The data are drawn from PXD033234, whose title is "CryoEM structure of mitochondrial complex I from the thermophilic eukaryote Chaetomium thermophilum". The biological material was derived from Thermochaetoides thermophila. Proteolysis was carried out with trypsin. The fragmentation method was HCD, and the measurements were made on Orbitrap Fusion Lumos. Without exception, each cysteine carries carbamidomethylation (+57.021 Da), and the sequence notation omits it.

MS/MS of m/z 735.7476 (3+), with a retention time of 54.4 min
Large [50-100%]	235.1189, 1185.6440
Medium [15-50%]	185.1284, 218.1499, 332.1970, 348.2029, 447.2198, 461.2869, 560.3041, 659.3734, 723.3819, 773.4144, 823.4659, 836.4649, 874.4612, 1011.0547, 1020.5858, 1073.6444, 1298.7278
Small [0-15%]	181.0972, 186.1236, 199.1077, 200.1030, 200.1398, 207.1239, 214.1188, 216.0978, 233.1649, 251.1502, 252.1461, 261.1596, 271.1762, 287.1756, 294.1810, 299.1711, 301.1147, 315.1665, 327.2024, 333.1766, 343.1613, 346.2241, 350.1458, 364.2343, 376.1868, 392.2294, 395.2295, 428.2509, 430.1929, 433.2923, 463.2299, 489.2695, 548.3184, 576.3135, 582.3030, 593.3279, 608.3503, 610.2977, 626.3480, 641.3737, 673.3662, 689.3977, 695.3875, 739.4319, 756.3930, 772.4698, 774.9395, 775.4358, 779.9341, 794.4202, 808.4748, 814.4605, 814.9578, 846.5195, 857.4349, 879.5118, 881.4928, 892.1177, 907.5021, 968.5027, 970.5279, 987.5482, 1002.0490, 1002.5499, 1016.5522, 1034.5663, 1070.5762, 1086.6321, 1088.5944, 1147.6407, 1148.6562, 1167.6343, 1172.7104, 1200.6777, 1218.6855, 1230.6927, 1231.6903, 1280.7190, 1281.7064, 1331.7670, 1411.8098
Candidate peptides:
1. AIFLDPHLLPTLTNVLNDAK | confident, 99%
Formula: C102H165N25O29; Intensity explained: 75%; Bond coverage: 16 of 19; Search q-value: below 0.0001; Species: Chaetomium thermophilum; Observed mass: 2204.221 Da
Peak identities:
  181.0972 PT-H2O internal
  185.1284 b2
  186.1236 NV-CO internal
  199.1077 PT internal
  200.1398 y2-H2O
  207.1239 PH-CO internal
  214.1188 NV internal
  216.0978 TN internal
  218.1499 y2
  233.1649 IF-CO internal
  235.1189 PH internal
  251.1502 HL internal
  261.1596 IF internal
  301.1147 NDA internal
  315.1665 y3-H2O
  327.2024 NVL internal
  332.1970 b3
  333.1766 y3
  343.1613 LND internal
  348.2029 PHL internal
  350.1458 DPH internal
  364.2343 HLL internal
  376.1868 FLD internal
  428.2509 LTNV internal
  430.1929 y4-NH3
  447.2198 y4
  461.2869 PHLL internal
  463.2299 LDPH internal
  489.2695 IFLD internal
  560.3041 b5
  593.3279 y11²⁺
  626.3480 PTLTNV internal
  659.3734 y6
  756.3930 y7-NH3
  773.4144 y7
  774.9395 y14²⁺
  775.4358 y14²⁺ isotope
  794.4202 b7
  814.4605 b15-H2O²⁺
  814.9578 b15-NH3²⁺
  823.4659 b15²⁺
  857.4349 y8-NH3
  874.4612 y8
  879.5118 a8
  907.5021 b8
  970.5279 y9-NH3
  987.5482 y9
  1002.0490 y18-H2O²⁺
  1002.5499 y18-NH3²⁺
  1011.0547 y18²⁺
  1020.5858 b9
  1070.5762 y10-H2O
  1088.5944 y10
  1167.6343 y11-H2O
  1185.6440 y11
  1200.6777 b11-H2O
  1218.6855 b11
  1280.7190 y12-H2O
  1281.7064 y12-NH3
  1298.7278 y12
  1331.7670 b12
  1411.8098 y13
Probable co-eluting peptide: GAAVVGGIGLLFAAVR/2 at m/z 735.94, with b3 200.1030, b4 299.1711, y8 846.5195, y11 1073.6444, y12 1172.7104